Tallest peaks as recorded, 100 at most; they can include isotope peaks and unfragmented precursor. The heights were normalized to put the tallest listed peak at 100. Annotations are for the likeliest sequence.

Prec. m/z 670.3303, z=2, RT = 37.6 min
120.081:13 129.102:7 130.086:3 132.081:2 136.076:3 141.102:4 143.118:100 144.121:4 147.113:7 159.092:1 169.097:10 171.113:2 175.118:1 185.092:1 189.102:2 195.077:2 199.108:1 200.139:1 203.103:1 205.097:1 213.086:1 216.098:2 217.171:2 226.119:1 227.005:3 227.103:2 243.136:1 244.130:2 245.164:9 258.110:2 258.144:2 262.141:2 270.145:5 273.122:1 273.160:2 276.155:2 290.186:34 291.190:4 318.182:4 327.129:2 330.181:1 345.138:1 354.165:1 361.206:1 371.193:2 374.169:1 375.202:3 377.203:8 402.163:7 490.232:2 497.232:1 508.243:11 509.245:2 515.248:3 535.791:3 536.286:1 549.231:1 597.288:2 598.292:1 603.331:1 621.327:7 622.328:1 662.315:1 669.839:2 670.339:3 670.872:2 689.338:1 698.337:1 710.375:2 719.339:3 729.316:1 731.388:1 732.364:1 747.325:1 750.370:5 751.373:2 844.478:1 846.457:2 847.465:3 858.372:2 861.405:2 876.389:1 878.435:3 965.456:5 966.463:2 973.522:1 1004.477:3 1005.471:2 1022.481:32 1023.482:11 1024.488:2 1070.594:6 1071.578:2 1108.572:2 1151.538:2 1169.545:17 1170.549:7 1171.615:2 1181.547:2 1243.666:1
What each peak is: y1 at 147.113, y2 at 276.155, y3 at 377.203, y4 at 508.243, y5 at 621.327, y6 at 750.370, y7 at 878.435, y8 at 965.456, y9 at 1022.481, y10 at 1169.545, b1 at 171.113, b2 at 318.182, b3 at 375.202, b6 at 719.339, y1-H2O at 129.102, y1-NH3 at 130.086, y2-H2O at 258.144, y4-H2O at 490.232, y6-H2O at 732.364, y7-NH3 at 861.405, y9-H2O at 1004.477, y10-H2O at 1151.538, a1 at 143.118, a2 at 290.186, internal FG at 205.097, internal SQ at 216.098, internal EI at 243.136, internal QE at 258.110, internal GSQ at 273.122, internal SQE-H2O at 327.129, internal SQE at 345.138, internal QEI at 371.193, internal GSQE at 402.163, imm F at 120.081, a1 isotope at 144.121, a2 isotope at 291.190, y4 isotope at 509.245, y5 isotope at 622.328, y6 isotope at 751.373, y8 isotope at 966.463, y9 isotope at 1023.482, y9 2nd isotope at 1024.488, y10 isotope at 1170.549
Best candidate: [Carbamidomethyl]-LFGSQEIMTEK, highly likely
Formula: C58H94N14O20S; Calculated monoisotopic mass: 1338.6490 Da; Bonds covered: 10 of 10; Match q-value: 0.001; From protein: Histone acetyltransferase KAT6A (KAT6A, Q92794); Protein's organism: Homo sapiens; Neutral mass: 1338.646 Da

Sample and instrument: In terms of species, the sample is from Homo sapiens. Peptides were generated by digestion with trypsin. Measured on Orbitrap Exploris 480 (HCD).